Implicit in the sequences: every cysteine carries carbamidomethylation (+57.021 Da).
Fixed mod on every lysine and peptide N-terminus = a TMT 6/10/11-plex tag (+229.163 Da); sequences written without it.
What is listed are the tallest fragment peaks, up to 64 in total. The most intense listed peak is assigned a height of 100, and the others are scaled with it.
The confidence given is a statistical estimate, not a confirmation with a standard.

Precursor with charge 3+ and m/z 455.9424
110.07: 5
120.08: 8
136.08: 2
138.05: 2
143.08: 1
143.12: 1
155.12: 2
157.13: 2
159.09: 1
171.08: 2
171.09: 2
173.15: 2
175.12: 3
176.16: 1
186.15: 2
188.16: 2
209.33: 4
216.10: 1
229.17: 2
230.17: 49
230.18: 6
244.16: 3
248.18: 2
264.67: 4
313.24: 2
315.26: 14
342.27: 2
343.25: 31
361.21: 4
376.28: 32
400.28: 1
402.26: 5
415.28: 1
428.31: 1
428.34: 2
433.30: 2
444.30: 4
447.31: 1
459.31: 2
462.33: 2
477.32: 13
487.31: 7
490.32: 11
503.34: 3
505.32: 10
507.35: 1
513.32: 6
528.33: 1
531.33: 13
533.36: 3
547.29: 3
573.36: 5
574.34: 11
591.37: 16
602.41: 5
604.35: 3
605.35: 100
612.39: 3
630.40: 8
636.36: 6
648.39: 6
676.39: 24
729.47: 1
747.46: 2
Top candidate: LFDAVNTK, almost certain
Modifications: only the fixed ones | Formula: C57[13C]8H106N12[15N]2O17 | Monoisotopic mass: 1364.8069 Da | Share of listed intensity explained: 69% | Backbone bonds with an ion: 7 of 7 | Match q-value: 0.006 | Protein: RNA-binding protein 26 (RBM26, Q5T8P6) | Protein positions: 72-79 | Protein's organism: Homo sapiens
Peak identities:
  605.35 b3
  230.17 whole tag
  376.28 y1
  343.25 b1
  676.39 b4
  591.37 y3
  315.26 a1
  477.32 y2
  490.32 b2
  574.34 y3-NH3
  120.08 F immonium
  648.39 a4
  573.36 y3-H2O
  462.33 a2
  459.31 y2-H2O
  216.10 int. NT

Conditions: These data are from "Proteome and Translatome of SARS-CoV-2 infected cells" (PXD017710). The biological source of the sample is Homo sapiens. Recorded for this sample: run type: fraction series; material: cells; fraction: 6. Proteolytic enzyme: trypsin. Precursors were fragmented using HCD; instrument: Q Exactive HF.